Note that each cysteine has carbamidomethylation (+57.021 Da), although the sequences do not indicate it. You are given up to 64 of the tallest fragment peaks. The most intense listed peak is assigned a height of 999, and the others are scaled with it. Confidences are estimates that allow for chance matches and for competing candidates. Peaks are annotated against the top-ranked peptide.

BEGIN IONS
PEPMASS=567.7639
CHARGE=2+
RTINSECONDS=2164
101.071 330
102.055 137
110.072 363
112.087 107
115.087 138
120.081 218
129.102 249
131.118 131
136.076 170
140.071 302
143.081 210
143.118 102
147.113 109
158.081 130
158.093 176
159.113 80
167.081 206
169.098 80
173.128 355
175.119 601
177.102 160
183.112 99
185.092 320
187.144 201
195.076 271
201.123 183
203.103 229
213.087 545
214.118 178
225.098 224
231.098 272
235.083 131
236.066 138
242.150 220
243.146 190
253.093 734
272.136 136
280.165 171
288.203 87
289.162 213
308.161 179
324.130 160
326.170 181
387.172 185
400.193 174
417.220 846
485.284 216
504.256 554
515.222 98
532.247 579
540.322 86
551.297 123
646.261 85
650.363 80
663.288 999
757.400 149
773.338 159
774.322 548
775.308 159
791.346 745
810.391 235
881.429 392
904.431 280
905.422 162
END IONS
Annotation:
663.288  y5+
417.220  y3+
791.346  y6+
175.119  y1+
532.247  y4+
774.322  y6-NH3+
213.087  b2-H2O+
101.071  imm Q
904.431  y7+
231.098  b2+
203.103  a2+
242.150  int. IQ
289.162  y2+
387.172  y6-H2O++
326.170  b3-H2O+
158.093  y1-NH3+
400.193  y3-NH3+
773.338  y6-H2O+
102.055  a1+
272.136  y2-NH3+
112.087  imm R-NH3
515.222  y4-NH3+
646.261  y5-NH3+
Leading candidate: ETIQMDQNR (99%)
Error: -0.2 ppm
Explained intensity: 48%
Bond coverage: 7 of 8
Precursor neutral mass: 1133.513 Da
Order taken from the database: E1-T2
Apparently also in the isolation window: DHACVVGGYR (2+, m/z 567.26): b2+ 253.093, b3+ 324.130, y5+ 551.297, y6+ 650.363, y7+ 810.391, y8+ 881.429

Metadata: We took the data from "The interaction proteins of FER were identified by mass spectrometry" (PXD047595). The sample comes from Arabidopsis thaliana. Sample conditions: genotype: FER-GFP transgenic; treatment: FER-GFP pull-down. Digestion enzyme: trypsin. Acquired on Q Exactive Plus with HCD.